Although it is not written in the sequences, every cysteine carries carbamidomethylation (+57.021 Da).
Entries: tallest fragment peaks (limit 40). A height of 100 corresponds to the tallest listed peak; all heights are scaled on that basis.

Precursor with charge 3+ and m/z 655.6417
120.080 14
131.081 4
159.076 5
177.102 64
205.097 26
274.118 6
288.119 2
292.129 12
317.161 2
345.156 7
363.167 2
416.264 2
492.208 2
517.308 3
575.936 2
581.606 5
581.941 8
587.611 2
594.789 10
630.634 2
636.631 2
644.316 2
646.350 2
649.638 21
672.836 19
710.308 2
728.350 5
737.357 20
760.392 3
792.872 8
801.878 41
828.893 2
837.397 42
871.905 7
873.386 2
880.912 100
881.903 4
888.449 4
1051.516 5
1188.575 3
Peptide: GFSAEEGVHYQNETIQR (confidence 99%)
Mods: none; Formula: C84H125N25O30; Monoisotopic mass: 1963.9024 Da; Precursor mass error: +0.4 ppm; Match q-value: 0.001; Organism: Schizosaccharomyces pombe; Measured neutral mass: 1963.903 Da; Cleavage: one end was not made by the enzyme; Order taken from the database: G7-V8, I15-R17
Assignments:
120.080 14 immonium F
131.081 4 int SA-CO
159.076 5 int SA
177.102 64 a2
205.097 26 b2
274.118 6 b3-H2O
288.119 2 int SAE
292.129 12 b3
317.161 2 none
345.156 7 b4-H2O
363.167 2 b4
416.264 2 y3
492.208 2 b5
517.308 3 y4
575.936 2 none
581.606 5 none
581.941 8 none
587.611 2 y15 3+
594.789 10 y9 2+
630.634 2 none
636.631 2 y16 3+
644.316 2 none
646.350 2 y5
649.638 21 precursor-H2O 3+
672.836 19 y11 2+
710.308 2 none
728.350 5 y12-H2O 2+
737.357 20 y12 2+
760.392 3 y6
792.872 8 y13-H2O 2+
801.878 41 y13 2+
828.893 2 none
837.397 42 y14 2+
871.905 7 y15-H2O 2+
873.386 2 none
880.912 100 y15 2+
881.903 4 none
888.449 4 y7
1051.516 5 y8
1188.575 3 y9

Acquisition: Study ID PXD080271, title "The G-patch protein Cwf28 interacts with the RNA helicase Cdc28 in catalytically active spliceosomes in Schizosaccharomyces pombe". In terms of species, the sample is from Schizosaccharomyces pombe. Conditions of this sample: strain: h- cwf28-TAP::KanMX4; genotype: Cwf28 C-terminally TAP-tagged; material: tandem affinity purification eluate from cells; treatment: bait: Cwf28-TAP; medium: YE + 5S, 32 °C; extract: tandem affinity purification, tryptic digest. Digested with trypsin. Spectra were acquired by HCD fragmentation; the instrument was LTQ Orbitrap Elite.